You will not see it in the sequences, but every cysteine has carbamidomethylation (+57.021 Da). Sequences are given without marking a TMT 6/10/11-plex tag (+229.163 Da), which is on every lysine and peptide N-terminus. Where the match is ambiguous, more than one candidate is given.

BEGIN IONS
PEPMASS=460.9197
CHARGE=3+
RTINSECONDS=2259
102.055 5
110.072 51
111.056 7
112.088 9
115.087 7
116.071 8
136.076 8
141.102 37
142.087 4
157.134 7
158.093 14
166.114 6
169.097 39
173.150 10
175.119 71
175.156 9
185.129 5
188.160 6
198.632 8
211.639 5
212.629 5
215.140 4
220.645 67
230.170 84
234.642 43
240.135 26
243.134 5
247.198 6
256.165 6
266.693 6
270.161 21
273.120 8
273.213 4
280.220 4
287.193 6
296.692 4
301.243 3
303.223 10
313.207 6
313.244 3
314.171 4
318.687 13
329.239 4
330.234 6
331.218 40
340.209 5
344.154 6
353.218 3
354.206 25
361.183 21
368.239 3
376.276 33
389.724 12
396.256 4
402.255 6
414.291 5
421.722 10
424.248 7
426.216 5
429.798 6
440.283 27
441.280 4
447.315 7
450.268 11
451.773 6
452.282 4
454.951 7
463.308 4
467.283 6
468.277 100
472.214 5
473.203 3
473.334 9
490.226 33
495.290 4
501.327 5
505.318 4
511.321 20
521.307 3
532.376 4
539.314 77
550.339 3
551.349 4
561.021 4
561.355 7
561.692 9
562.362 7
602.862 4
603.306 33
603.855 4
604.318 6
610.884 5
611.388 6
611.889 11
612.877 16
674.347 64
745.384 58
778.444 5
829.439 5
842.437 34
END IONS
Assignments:
| m/z | ion |
|---|---|
| 175.119 | y1 |
| 361.183 | y3 |
| 490.226 | y4 |
| 603.306 | y5 |
| 674.347 | y6 |
| 745.384 | y7 |
| 842.437 | y8 |
| 421.722 | y8²⁺ |
| 331.218 | b1 |
| 468.277 | b2 |
| 234.642 | b2²⁺ |
| 539.314 | b3 |
| 270.161 | b3²⁺ |
| 318.687 | b4²⁺ |
| 354.206 | b5²⁺ |
| 778.444 | b6 |
| 389.724 | b6²⁺ |
| 158.093 | y1-NH3 |
| 273.120 | y2-NH3 |
| 344.154 | y3-NH3 |
| 472.214 | y4-H2O |
| 473.203 | y4-NH3 |
| 450.268 | b2-H2O |
| 521.307 | b3-H2O |
| 303.223 | a1 |
| 440.283 | a2 |
| 511.321 | a3 |
| 141.102 | int AP-CO |
| 157.134 | int AL-CO |
| 169.097 | int AP |
| 185.129 | int AL |
| 215.140 | int LE-CO |
| 240.135 | int APA |
| 243.134 | int LE |
| 256.165 | int AAL |
| 314.171 | int ALE |
| 353.218 | int PAAL |
| 102.055 | immonium E |
| 110.072 | immonium H |
| 112.088 | immonium R-NH3 |
| 230.170 | cleaved tag |
Likeliest peptide: THAPAALEADR - 0.99
PTMs: only the fixed ones | Formula: C56[13C]4H98N17[15N]O19 | Calculated mass: 1379.7360 Da | Bonds covered: 9 of 10 | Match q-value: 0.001 | Precursor neutral mass: 1379.737 Da | Termini: one end was not made by the enzyme | Order not fixed by the main ion series: A9-D10

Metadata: Organism: Mus musculus. Conditions of this sample: material: bone marrow myeloid progenitor cells (Lineage- Sca1- Kit+); genotypes mixed: control (Elp3 floxed) and Elp3-deficient (Elp3 floxed vav-iCre), 3 each. Peptides were produced with trypsin as the protease. Recorded on Q Exactive.